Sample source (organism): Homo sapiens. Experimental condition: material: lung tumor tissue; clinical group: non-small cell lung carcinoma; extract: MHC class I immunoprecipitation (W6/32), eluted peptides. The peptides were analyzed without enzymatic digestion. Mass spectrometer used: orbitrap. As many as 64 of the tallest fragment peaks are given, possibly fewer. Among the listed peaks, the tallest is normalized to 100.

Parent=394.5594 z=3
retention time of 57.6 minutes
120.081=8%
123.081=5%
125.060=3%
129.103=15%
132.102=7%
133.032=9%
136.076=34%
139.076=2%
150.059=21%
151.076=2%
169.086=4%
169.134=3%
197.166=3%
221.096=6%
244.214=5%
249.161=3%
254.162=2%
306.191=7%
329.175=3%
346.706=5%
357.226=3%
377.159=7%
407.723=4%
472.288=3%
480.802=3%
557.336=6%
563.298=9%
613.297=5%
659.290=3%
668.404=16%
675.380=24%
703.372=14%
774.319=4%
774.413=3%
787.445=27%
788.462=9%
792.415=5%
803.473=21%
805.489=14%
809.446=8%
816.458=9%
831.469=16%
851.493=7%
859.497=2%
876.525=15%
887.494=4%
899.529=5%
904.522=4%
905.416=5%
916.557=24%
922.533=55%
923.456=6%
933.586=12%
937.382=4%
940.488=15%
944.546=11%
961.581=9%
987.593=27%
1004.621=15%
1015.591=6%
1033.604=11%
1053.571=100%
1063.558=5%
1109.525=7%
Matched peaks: y_1 +M (150.06) | y_2 +A (221.10) | y_6 (809.45) | y_7 +M (940.49) | y_8 +L (1053.57) | b_7 (961.58) | y_6-NH3 (792.42) | y_7-NH3 (923.46) | b_5-NH3 (668.40) | b_6-NH3 (831.47) | b_7-NH3 (944.55) | b_7-H2O^2+ (472.29) | b_8-NH3 (1015.59) | a_7 (933.59) | internal LMRR (557.34) | imm. Y (136.08)
Sequence: KLMRRYIAM (99%)
Mods: none | Mass error: -0.8 ppm | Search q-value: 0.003 | From protein: DNA replication licensing factor MCM7 (MCM7, P33993) | Location: 557-565